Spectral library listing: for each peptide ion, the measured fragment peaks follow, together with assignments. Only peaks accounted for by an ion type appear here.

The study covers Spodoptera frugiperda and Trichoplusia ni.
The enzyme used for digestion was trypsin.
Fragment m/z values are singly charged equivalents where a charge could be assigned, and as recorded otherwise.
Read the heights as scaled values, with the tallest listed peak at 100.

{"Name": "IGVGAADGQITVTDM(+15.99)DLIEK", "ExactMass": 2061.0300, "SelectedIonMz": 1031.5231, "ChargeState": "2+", "mz_values": [129.102, 130.086, 143.118, 147.113, 171.113, 200.103, 214.118, 228.135, 244.093, 258.145, 276.155, 285.156, 299.171, 301.115, 315.130, 370.245, 372.152, 378.096, 389.239, 398.241, 414.198, 441.282, 469.277, 479.145, 502.323, 566.299, 584.302, 623.309, 700.386, 741.386, 751.370, 764.382, 769.387, 815.417, 879.414, 882.471, 916.461, 980.461, 1079.528, 1116.579, 1180.578, 1229.664, 1293.657, 1414.739, 1529.770, 1593.770, 1600.808], "intensity_values": [43.0, 19.4, 9.5, 41.5, 38.7, 23.1, 34.6, 22.6, 9.4, 49.3, 41.6, 80.0, 44.0, 21.0, 36.8, 25.8, 22.5, 13.8, 39.3, 16.4, 26.9, 18.9, 11.1, 30.6, 46.2, 16.5, 24.4, 15.5, 31.7, 9.3, 27.1, 38.3, 19.6, 16.4, 20.7, 12.1, 64.7, 71.4, 34.8, 97.2, 100.0, 43.7, 45.7, 35.1, 31.5, 20.8, 11.4], "ion": ["y1-H2O", "y1-NH3", "a2", "y1", "b2", "internal-GAA", "internal-GVG", "internal-VGA", "internal-ADG", "y2-H2O", "y2", "internal-GVGA", "internal-GQI", "internal-DGQ", "internal-GAAD", "a5", "internal-ADGQ", "internal-DM(+15.99)D", "y3", "b5", "internal-DGQI", "a6", "b6", "internal-TDM(+15.99)D", "y4", "b7-H2O", "b7", "b8-H2O", "y6-CH4SO", "a9", "b9-H2O", "y6", "b9", "y7-CH4SO", "y7", "b10", "y8-CH4SO", "y8", "y9", "y10-CH4SO", "y10", "y11-CH4SO", "y11", "y13-CH4SO", "y14-CH4SO", "y14", "y15-CH4SO"]}
Probability: 0.99